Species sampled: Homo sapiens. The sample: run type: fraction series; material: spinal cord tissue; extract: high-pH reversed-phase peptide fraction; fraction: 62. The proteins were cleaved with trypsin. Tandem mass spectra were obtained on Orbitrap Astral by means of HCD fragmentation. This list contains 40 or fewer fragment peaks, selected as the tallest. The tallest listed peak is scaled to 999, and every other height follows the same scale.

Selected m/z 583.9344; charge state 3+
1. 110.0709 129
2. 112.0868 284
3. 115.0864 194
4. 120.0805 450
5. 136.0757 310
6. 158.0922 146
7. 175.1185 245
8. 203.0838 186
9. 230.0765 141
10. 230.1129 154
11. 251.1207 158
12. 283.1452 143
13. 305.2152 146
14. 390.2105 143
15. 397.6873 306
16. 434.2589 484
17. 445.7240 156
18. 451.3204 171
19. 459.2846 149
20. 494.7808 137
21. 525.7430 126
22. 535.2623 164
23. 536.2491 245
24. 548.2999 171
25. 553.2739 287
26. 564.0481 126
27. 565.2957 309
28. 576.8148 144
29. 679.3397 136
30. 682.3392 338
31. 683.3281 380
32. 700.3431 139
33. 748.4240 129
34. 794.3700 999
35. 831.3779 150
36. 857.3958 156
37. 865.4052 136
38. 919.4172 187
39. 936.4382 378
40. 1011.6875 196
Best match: not identified